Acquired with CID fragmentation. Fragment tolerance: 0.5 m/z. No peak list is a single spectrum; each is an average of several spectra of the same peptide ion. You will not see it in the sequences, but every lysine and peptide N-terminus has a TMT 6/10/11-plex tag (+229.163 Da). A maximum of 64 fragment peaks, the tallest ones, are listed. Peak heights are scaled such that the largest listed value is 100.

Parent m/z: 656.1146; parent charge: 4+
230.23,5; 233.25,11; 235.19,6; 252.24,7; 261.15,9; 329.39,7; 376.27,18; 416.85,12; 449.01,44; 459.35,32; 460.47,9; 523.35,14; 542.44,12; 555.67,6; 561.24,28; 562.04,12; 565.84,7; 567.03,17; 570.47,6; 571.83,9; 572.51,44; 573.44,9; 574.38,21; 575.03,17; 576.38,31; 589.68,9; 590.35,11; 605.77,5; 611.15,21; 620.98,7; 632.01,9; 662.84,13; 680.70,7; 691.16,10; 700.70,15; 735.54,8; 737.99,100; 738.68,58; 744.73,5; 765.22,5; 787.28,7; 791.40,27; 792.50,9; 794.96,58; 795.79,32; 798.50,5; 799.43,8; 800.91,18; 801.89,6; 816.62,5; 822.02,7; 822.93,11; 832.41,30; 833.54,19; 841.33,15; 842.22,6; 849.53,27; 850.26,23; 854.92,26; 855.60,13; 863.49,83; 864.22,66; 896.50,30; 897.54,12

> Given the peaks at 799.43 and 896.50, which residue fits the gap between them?
That is a gap of 97.07, so it matches proline (P) (residue mass 97.05).

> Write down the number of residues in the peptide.
Its length is 16 residues.

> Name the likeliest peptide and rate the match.
1. VVTFDKNPDNHPYLM[Oxidation]K | very high, 99%

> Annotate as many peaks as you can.
b(1)+	329.39
y(1)+	376.27
y(5)++	449.01
y(2)+	523.35
y(7)++	574.38
b(6)++	575.03
b(11)+++	576.38
y(11)+++	611.15
y(8)++ or b(7)++	632.01
b(13)+++	662.84
b(14)+++	700.70
y(15)+++	765.22
b(5)+	791.40
b(5)+ iso1	792.50
b(10)++	794.96
y(4)+	799.43
b(11)++	863.49
y(5)+	896.50
y(5)+ iso1	897.54

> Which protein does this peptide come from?
Protein disulfide-isomerase (PDI, P52588), residues 250 to 265.

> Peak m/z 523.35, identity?
m/z 523.35 = y(2)+; the last 2 residues (MK), charge 1+.

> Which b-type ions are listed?
b1, b5, b6, b10, b11, b13 and b14.